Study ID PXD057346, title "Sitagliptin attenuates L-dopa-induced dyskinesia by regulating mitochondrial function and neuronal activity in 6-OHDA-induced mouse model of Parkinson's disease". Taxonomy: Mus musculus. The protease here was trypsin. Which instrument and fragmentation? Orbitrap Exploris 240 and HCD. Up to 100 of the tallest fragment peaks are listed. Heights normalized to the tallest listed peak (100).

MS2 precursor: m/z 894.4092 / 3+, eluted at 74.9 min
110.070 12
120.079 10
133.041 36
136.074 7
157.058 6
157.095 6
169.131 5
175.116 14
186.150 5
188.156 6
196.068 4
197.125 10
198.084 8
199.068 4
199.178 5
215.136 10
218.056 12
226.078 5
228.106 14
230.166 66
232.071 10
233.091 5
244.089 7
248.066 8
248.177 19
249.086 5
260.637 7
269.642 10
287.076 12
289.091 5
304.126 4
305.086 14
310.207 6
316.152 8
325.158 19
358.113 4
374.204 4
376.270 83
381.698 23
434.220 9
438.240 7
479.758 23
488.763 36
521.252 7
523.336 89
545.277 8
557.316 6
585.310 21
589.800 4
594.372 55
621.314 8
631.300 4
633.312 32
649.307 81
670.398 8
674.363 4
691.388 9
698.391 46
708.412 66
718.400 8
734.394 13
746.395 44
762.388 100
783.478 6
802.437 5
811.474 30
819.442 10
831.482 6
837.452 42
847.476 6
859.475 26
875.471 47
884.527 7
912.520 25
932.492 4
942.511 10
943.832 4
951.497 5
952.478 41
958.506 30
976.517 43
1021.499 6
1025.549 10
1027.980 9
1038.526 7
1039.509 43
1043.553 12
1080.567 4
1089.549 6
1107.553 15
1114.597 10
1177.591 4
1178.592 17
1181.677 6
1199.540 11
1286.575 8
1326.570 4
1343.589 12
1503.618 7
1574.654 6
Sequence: [TMT6plex]-GM[Oxidation]SQLITMAC[Carbamidomethyl]GSC[Carbamidomethyl]SN[Deamidated]ENAFK[TMT6plex] (confidence 0.99)
Chemical formula: C104[13C]8H183N27[15N]2O38S4; Precursor error: -11.7 ppm; Share of listed intensity explained: 71%; Bond coverage: 18 of 19; From protein: 4-aminobutyrate aminotransferase, mitochondrial (Abat, P61922); Location: 154-173; Measured neutral mass: 2680.206 Da; Residues whose order the peaks leave open: G1-M2
Peak labels: 120.08: imm. F, 133.04: imm. C(cam), 197.13: int IT-H2O, 215.14: int IT, 218.06: int C[Carbamidomethyl]G, 226.08: int EN-H2O, 230.17: cleaved tag, 232.07: int AC[Carbamidomethyl], 233.09: int TM, 244.09: int EN, 248.07: int SC[Carbamidomethyl], 287.08: int C[Carbamidomethyl]GS-H2O, 289.09: int AC[Carbamidomethyl]G, 304.13: int TMA, 305.09: int C[Carbamidomethyl]GS, 376.27: y1, 434.22: b2, 521.25: b3, 523.34: y2, 585.31: b4-CH4SO, 594.37: y3, 621.31: a4, 631.30: b4-H2O, 649.31: b4, 691.39: y4-NH3, 698.39: b5-CH4SO, 708.41: y4, 734.39: a5, 762.39: b5, 811.47: b6-CH4SO, 819.44: y5-H2O, 837.45: y5, 847.48: a6, 875.47: b6, 912.52: b7-CH4SO, 952.48: y6, 958.51: b7-H2O, 976.52: b7, 1021.50: y7-H2O, 1039.51: y7, 1043.55: b8-CH4SO, 1089.55: b8-H2O, 1107.55: b8, 1114.60: b9-CH4SO, 1178.59: b9, 1199.54: y8, 1286.58: y9, 1326.57: y10-NH3, 1343.59: y10, 1503.62: y11, 1574.65: y12